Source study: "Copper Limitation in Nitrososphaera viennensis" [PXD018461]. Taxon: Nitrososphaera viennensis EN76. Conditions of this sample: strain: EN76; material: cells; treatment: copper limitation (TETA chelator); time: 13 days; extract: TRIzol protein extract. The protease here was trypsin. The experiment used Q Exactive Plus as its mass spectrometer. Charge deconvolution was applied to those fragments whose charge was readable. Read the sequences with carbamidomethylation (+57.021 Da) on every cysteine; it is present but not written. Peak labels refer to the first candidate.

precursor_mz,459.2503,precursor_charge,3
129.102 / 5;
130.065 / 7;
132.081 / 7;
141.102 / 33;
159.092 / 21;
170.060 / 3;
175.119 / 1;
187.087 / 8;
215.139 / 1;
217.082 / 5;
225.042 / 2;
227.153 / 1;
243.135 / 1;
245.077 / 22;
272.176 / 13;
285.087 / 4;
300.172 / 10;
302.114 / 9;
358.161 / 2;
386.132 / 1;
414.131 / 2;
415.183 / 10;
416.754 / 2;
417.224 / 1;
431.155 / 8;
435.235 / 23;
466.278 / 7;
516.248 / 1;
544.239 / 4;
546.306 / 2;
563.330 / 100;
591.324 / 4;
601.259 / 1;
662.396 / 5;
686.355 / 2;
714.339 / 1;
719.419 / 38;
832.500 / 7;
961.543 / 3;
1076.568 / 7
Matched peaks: y3 +YRK at 466.278, y4 +P at 563.330, y5 +V at 662.396, y6 +G at 719.419, y7 +I at 832.500, y7^2+ at 416.754, y8 +E at 961.543, y9 +D at 1076.568, b2 +LW at 300.172, b4 +DE at 544.239, b6 +IG at 714.339, y1-18 at 129.102, y4-17 at 546.306, a2 at 272.176, internal EI-28 at 215.139, internal DE-28 at 217.082, internal EI at 243.135, internal DE at 245.077, internal WD at 302.114, internal DEI at 358.161, internal DEIG at 415.183, internal PYR at 417.224, internal WDE at 431.155, immonium W at 159.092
Putative peptide: LWDEIGVPYRK
Estimated probability: 99%
Alternatives: n/a
Modifications: none
Formula: C65H98N16O17
Error: -0.4 ppm
Intensity explained: 74%
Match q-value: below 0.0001
Source protein: Thiamine thiazole synthase (thi4, A0A060HED3)
Protein positions: 88-98
Protein's organism: Nitrososphaera viennensis
Measured neutral mass: 1374.729 Da
Order not fixed by the main ion series: L1-W2, Y9-K11